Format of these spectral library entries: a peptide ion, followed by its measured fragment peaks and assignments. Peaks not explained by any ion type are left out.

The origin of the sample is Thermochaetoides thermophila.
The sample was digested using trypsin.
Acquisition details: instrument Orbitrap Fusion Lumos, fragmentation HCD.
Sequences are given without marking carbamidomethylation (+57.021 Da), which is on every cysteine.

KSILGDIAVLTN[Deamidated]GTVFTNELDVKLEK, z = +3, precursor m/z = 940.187
201.123 (10) "internal SI"
256.092 (10) "internal TN[Deamidated]G-H2O"
258.145 (14) "y2-H2O"
274.103 (10) "internal TN[Deamidated]G"
276.155 (8) "y2"
311.207 (6) "b3-H2O"
329.217 (8) "b3"
345.140 (7) "internal TNE"
357.176 (11) "internal NEL"
371.229 (8) "y3-H2O"
389.240 (19) "y3"
399.223 (8) "internal ILGD"
442.303 (14) "b4"
499.323 (8) "b5"
517.335 (33) "y4"
556.339 (8) "b11++"
594.828 (7) "y10++"
614.350 (17) "b6"
616.403 (37) "y5"
668.361 (13) "y11++"
717.892 (6) "y12++"
727.434 (25) "b7"
731.429 (21) "y6"
780.458 (7) "b8-H2O"
796.928 (9) "y14++"
798.472 (68) "b8"
844.514 (29) "y7"
854.441 (7) "y15++"
897.540 (100) "b9"
904.965 (14) "y16++"
973.555 (16) "y8"
1010.625 (56) "b10"
1087.599 (38) "y9"
1093.662 (11) "b11-H2O"
1111.671 (22) "b11"
1170.640 (9) "y10-H2O"
1171.625 (11) "y10-NH3"
1188.647 (67) "y10"
1226.701 (9) "b12"
1283.724 (9) "b13"
1317.706 (10) "y11-H2O"
1318.704 (14) "y11-H2O isotope"
1335.715 (82) "y11"
1366.757 (21) "b14-H2O"
1384.768 (12) "b14"
1434.783 (15) "y12"
1483.833 (11) "b15"
1592.850 (11) "y14"
1707.886 (16) "y15"
1808.927 (15) "y16"
Certainty: near certain, 99%

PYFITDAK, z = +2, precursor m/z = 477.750
200.139 (6) "y2-H2O"
201.123 (3) "y2-NH3"
215.139 (2) "internal IT"
217.082 (3) "internal TD"
218.150 (55) "y2"
233.128 (100) "a2"
233.165 (16) "internal FI-CO"
261.123 (43) "b2"
261.159 (11) "internal FI"
283.144 (7) "internal YF-CO"
288.119 (5) "internal TDA"
311.139 (11) "internal YF"
312.156 (2) "internal ITD-H2O"
315.166 (2) "y3-H2O"
330.166 (5) "internal ITD"
333.177 (14) "y3"
344.196 (2) "internal FIT-H2O"
362.208 (3) "internal FIT"
401.203 (3) "internal ITDA"
408.192 (22) "b3"
416.214 (4) "y4-H2O"
424.223 (3) "internal YFI"
434.224 (33) "y4"
493.280 (3) "a4"
521.276 (4) "b4"
525.270 (1) "internal YFIT"
529.298 (2) "y5-H2O"
547.308 (23) "y5"
604.314 (1) "b5-H2O"
676.366 (3) "y6-H2O"
694.376 (90) "y6"
719.339 (2) "b6-H2O"
737.349 (5) "b6"
839.429 (3) "y7-H2O"
857.439 (62) "y7"
Certainty: near certain, 99%

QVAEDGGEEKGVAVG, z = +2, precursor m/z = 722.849
200.139 (100) "a2"
201.087 (23) "internal AE"
210.123 (13) "b2-H2O"
211.107 (8) "b2-NH3"
228.134 (41) "b2"
245.076 (6) "internal ED"
246.145 (6) "y3"
281.161 (11) "b3-H2O"
282.145 (19) "b3-NH3"
299.171 (14) "b3"
316.114 (13) "internal AED"
356.229 (11) "internal KGVA"
410.205 (7) "b4-H2O"
411.185 (6) "b4-NH3"
525.230 (18) "b5-H2O"
530.329 (11) "y6"
541.738 (7) "b11-H2O++"
591.275 (9) "b12-H2O++"
626.794 (10) "b13-H2O++"
676.327 (6) "b14-H2O++"
713.843 (47) "precursor-H2O++"
768.316 (9) "b8-H2O"
769.305 (6) "b8-NH3"
827.426 (11) "y9-H2O"
897.361 (12) "b9-H2O"
902.456 (14) "y10"
1017.485 (20) "y11"
1025.452 (13) "b10-H2O"
1043.464 (20) "b10"
1083.459 (23) "b11-NH3"
1146.524 (18) "y12"
1182.523 (19) "b12-NH3"
1199.561 (8) "b12"
1217.562 (49) "y13"
1253.560 (15) "b13-NH3"
1270.591 (6) "b13"
Certainty: near certain, 99%